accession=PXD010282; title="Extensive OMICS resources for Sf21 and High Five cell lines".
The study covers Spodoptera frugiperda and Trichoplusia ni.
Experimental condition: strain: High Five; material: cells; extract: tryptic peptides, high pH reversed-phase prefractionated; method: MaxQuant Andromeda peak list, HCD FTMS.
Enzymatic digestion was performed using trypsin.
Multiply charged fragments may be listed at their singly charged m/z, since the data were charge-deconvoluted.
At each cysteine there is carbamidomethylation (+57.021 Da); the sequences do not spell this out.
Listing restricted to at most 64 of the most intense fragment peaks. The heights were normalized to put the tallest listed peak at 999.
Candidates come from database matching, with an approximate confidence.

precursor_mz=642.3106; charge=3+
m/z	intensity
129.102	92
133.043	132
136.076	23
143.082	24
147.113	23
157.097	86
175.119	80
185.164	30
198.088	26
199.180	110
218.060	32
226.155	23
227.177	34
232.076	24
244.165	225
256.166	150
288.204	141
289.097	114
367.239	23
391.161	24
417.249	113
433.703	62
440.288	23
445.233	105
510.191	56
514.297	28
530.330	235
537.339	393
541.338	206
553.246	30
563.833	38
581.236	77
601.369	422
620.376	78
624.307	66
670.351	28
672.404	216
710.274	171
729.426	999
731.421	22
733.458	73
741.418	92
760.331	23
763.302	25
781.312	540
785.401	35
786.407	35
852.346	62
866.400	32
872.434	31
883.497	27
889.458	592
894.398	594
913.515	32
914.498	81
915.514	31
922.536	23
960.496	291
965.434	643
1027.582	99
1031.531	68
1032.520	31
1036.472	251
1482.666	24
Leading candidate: DEQHAEALAACGAALELR (almost certain)
PTMs: only the fixed ones
Monoisotopic mass: 1923.9109 Da
Precursor error: -0.5 ppm
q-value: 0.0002
From protein: DnaJ homolog subfamily C member 3 (LOC113493013, A0A7E5VE52)
Location: 315-332
Protein's organism: Trichoplusia ni
Measured neutral mass: 1923.910 Da
Order taken from the database: D1-H4
Peak identities:
mz,ion
133.043,immonium C(cam)
143.082,AA internal
175.119,y1+
218.060,CG internal
232.076,AC internal
256.166,ALA internal
288.204,y2+
289.097,ACG internal
391.161,b7++
417.249,y3+
445.233,y8++
510.191,b4+
530.330,y4+
581.236,b5+
601.369,y5+
672.404,y6+
710.274,b6+
729.426,y7+
763.302,b7-H2O+
781.312,b7+
866.400,a8+
872.434,y8-NH3+
889.458,y8+
894.398,b8+
960.496,y9+
965.434,b9+
1031.531,y10+
1036.472,b10+